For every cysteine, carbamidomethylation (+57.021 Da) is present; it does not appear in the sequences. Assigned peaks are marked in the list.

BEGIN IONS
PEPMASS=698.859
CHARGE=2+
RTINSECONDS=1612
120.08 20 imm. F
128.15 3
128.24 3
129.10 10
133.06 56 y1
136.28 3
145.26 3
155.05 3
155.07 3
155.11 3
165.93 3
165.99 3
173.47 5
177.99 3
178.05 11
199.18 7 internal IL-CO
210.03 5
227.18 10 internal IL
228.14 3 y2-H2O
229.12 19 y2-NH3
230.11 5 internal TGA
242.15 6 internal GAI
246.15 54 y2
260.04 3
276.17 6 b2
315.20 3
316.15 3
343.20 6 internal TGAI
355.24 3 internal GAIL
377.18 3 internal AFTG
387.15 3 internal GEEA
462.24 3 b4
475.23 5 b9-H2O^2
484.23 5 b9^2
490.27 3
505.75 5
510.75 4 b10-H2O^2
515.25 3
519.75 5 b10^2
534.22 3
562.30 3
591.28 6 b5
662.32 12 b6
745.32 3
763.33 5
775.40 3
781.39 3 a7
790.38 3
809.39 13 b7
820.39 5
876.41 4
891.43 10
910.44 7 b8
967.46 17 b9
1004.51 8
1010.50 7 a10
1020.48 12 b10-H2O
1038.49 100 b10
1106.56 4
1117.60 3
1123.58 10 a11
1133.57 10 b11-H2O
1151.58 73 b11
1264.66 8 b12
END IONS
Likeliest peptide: FKGEEAFTGAILN - 0.99
Modified residues: none | Molecular formula: C64H97N15O20 | Matched intensity: 79% | Cleavages seen: 10 of 12 | Observed mass: 1395.703 Da | Specificity: one end was not made by the enzyme | Order not shown by the fragments: F1-K2, G3-E4

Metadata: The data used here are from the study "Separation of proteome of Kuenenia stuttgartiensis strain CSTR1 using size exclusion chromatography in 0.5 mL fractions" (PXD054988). The origin of the sample is Candidatus Kuenenia stuttgartensis. Recorded for this sample: run type: fraction series; strain: CSTR1; material: cell extract; extract: size exclusion fraction F3 (0.5 mL); fraction: F3. Peptides were produced with trypsin as the protease. Fragment spectra were generated by HCD and measured on Orbitrap Fusion.